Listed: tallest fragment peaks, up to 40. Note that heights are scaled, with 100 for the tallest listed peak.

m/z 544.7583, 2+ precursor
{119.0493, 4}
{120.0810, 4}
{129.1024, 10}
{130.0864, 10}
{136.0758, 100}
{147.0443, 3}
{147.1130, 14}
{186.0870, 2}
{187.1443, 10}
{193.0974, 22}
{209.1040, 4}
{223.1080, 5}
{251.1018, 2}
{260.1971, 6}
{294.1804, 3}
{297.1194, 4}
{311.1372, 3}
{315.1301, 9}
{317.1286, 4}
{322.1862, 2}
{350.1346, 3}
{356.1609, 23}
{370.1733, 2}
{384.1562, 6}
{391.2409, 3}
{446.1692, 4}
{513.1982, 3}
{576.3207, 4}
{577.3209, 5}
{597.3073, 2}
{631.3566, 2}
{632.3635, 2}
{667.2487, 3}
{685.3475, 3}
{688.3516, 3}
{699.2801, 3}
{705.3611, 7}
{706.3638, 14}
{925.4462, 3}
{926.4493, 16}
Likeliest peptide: (+57.02)-YYEANMIK, low
Fragment annotation:
129.1024	y1-H2O
130.0864	y1-NH3
136.0758	immonium Y
147.1130	y1
186.0870	int. AN
193.0974	a1
260.1971	y2
297.1194	int. EAN-H2O
315.1301	int. EAN
317.1286	int. ANM
356.1609	a2
384.1562	b2
391.2409	y3
446.1692	int. EANM
513.1982	b3
576.3207	y5
705.3611	y6

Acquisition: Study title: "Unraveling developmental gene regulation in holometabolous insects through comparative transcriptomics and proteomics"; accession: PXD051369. Source species: Bombyx mori. Sample details: material: whole animal; time: egg, freshly laid (white); stage: egg. The digest was prepared with trypsin. Data were collected with HCD fragmentation on Orbitrap Exploris 480.